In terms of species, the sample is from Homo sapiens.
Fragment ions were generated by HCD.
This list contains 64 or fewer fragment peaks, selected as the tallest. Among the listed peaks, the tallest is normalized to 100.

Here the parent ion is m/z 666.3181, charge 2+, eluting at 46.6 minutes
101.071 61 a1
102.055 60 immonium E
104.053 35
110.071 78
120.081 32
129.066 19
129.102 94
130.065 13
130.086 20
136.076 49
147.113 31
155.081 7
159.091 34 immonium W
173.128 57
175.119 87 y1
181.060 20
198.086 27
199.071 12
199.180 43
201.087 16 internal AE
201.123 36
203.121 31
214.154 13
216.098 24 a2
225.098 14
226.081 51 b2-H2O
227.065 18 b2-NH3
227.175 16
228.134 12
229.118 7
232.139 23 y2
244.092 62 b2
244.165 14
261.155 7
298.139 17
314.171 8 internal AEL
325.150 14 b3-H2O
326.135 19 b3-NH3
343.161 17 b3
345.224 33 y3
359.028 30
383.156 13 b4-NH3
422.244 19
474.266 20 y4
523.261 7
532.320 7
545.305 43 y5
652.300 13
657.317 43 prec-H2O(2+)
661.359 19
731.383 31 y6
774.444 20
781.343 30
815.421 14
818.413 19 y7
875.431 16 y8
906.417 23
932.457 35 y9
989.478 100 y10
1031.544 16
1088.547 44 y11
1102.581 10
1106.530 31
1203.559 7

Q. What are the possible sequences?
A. QDVGGGSWAELGR, 99%

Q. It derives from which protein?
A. Copine-1 (CPNE1, Q99829), residues 34 to 46.

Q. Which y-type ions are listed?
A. y1, y2, y3, y4, y5, y6, y7, y8, y9, y10 and y11.

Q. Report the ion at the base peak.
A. Ion y10 is the peak at m/z 989.478: the last 10 residues (GGGSWAELGR), charge 1+.

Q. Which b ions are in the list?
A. b2 and b3.